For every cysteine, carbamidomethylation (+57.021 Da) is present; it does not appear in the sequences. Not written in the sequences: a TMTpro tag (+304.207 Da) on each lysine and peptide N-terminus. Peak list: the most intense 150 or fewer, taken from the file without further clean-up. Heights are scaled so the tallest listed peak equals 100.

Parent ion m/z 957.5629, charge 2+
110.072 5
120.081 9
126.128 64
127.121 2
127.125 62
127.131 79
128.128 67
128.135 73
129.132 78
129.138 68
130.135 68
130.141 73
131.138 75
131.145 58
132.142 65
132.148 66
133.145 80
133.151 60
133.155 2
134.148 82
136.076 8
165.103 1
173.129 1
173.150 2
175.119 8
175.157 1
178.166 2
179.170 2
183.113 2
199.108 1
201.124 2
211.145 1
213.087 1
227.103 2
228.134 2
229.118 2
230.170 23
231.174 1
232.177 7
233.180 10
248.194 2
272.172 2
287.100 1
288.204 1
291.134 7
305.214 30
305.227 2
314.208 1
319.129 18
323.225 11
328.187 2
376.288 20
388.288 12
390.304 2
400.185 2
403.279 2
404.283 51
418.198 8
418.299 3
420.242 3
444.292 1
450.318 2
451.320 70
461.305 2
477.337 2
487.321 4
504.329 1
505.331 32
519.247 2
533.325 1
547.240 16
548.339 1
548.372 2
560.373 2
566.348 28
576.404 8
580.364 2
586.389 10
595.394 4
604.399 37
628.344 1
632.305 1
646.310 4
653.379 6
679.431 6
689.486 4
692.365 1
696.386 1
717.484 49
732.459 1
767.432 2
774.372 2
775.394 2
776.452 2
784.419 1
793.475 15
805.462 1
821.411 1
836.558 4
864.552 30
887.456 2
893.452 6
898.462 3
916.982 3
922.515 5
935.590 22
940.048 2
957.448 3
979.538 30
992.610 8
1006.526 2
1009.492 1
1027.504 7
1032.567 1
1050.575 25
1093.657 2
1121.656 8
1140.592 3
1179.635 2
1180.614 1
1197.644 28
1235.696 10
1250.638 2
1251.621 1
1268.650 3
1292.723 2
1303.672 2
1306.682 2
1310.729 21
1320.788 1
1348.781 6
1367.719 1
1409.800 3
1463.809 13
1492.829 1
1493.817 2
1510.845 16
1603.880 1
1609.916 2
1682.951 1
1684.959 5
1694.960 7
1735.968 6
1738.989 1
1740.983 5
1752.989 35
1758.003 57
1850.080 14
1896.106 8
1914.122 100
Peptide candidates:
* VTVLFAGQ(+0.98)NIDK (0.99)
Precursor mass error: -0.3 ppm
Bond coverage: 11 of 11
From protein: Filamin-C (FLNC, A0A9F5IMK9)
Location: 353-364
Taxon: Python bivittatus
Observed mass: 1913.111 Da
Residues the ladder does not order: none
Fragment ions:
451.32  y1
566.35  y2
679.43  y3
793.48  y4
922.52  y5
979.54  y6
1050.58  y7
1197.64  y8
1310.73  y9
1409.80  y10
1510.85  y11
404.28  b1
505.33  b2
604.40  b3
717.48  b4
864.55  b5
935.59  b6
992.61  b7
1121.66  b8
1235.70  b9
1348.78  b10
1463.81  b11
548.34  y2-18
776.45  y4-17
1032.57  y7-18
1179.64  y8-18
1180.61  y8-17
1292.72  y9-18
1492.83  y11-18
1493.82  y11-17
487.32  b2-18
586.39  b3-18
376.29  a1
477.34  a2
576.40  a3
689.49  a4
836.56  a5
1093.66  a8
1320.79  a10
1914.12  parent
173.13  internal TV-28
183.11  internal TV-18
201.12  internal TV
228.13  internal NI
229.12  internal ID
314.21  internal TVL
120.08  immonium F
305.21  tag ion
126.13  reporter ion
127.12  reporter ion
127.13  reporter ion
127.13  reporter ion
128.13  reporter ion
128.14  reporter ion
129.13  reporter ion
129.14  reporter ion
130.14  reporter ion
130.14  reporter ion
131.14  reporter ion
131.15  reporter ion
132.14  reporter ion
132.15  reporter ion
133.15  reporter ion
133.15  reporter ion
133.16  reporter ion
134.15  reporter ion

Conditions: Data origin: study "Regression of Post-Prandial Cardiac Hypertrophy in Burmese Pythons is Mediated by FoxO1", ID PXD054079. Sampled organism(s): Python bivittatus. Experimental condition: material: heart ventricle tissue; mixed: pooled feeding timepoints (TMT multiplex). The protease here was trypsin. MS used: Q Exactive HF-X. Note that fragments of known charge are reported as if singly charged.